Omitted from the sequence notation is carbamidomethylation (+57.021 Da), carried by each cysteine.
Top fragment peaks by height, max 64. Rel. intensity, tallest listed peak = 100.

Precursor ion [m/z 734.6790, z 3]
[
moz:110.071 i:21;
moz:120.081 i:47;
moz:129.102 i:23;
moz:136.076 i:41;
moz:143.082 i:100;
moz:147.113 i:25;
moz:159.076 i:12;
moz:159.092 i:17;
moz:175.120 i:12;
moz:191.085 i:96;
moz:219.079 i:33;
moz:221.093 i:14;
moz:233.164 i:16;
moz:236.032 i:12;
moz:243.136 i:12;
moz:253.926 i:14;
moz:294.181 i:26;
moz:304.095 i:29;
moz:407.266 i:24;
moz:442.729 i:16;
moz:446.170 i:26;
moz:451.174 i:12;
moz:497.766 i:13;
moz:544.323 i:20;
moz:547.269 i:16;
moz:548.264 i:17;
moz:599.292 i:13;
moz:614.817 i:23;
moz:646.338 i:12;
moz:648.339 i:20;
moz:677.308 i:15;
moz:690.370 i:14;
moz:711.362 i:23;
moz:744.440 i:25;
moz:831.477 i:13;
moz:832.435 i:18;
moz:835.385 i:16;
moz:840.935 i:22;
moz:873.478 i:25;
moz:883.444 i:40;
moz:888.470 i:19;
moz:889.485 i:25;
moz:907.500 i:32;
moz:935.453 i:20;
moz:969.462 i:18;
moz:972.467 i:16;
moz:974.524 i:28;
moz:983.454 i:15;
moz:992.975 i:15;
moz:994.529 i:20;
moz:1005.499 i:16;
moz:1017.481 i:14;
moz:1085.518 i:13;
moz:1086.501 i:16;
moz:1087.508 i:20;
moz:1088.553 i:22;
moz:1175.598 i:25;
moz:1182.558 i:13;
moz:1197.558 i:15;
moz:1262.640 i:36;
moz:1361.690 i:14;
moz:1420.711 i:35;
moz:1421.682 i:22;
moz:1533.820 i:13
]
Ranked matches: {"SMDGMFLSASSNTETVHIFK": "99%"}
Mods: none
Matched intensity: 42%
Bonds covered: 14 of 19
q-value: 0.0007
Protein: WD repeat domain phosphoinositide-interacting protein 2 (Wipi2, Q80W47)
Species: Mus musculus
Termini: one end was not made by the enzyme
What each peak is: 110.071 is imm. H; 120.081 is imm. F; 129.102 is y1-H2O; 147.113 is y1; 191.085 is a2; 219.079 is b2; 294.181 is y2; 304.095 is MDG internal; 407.266 is y3; 544.323 is y4; 744.440 is y6; 832.435 is y15-NH3²⁺; 840.935 is y15²⁺; 873.478 is y7; 974.524 is y8; 983.454 is y18-H2O²⁺; 1088.553 is y9; 1175.598 is y10; 1262.640 is y11; 1420.711 is y13; 1533.820 is y14

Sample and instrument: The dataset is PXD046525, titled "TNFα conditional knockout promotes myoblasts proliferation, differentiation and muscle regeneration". This sample is of Mus musculus origin. Recorded for this sample: material: primary myoblasts; genotype: floxed control (Tnf flox); time: 2 days differentiation; extract: cytoplasmic protein fraction. The protein sample was treated with trypsin for digestion. The peptide ions were fragmented by HCD; the mass spectrometer was Orbitrap Exploris 480.